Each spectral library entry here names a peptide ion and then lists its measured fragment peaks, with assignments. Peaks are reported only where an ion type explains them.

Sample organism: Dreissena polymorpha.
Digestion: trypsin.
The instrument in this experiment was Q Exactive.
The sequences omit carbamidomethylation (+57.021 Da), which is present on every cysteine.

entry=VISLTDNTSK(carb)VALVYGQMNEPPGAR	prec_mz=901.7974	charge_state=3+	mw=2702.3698
No.|mass|rel_int|label
1|201.1236|8|internal-IS
2|213.1601|17|b2
3|215.1396|3|internal-LT
4|216.0986|4|internal-NT
5|226.1187|6|internal-PGA
6|244.0934|3|internal-NE
7|282.1797|9|b3-H2O
8|284.1960|2|internal-VAL
9|300.1920|8|b3
10|349.1508|6|internal-YGQ
11|395.2654|3|b4-H2O
12|400.2300|10|y4
13|480.2600|10|y5-NH3
14|497.2827|100|y5
15|542.7882|12|b10-H2O^2+
16|551.7903|3|b10^2+
17|601.3279|8|b11^2+
18|626.3279|9|y6
19|636.8434|5|b12^2+
20|740.3688|23|y7
21|871.4084|21|y8
22|930.4816|7|y17^2+
23|931.4684|3|b9
24|999.4732|12|y9
25|1039.4674|7|y10-NH3
26|1056.4874|45|y10
27|1219.5525|55|y11
28|1255.6588|6|b12-NH3
29|1272.6725|7|b12
30|1301.5867|3|y12-NH3
31|1318.6232|18|y12
32|1431.7057|8|y13
33|1502.7405|7|y14
Confidence: highly likely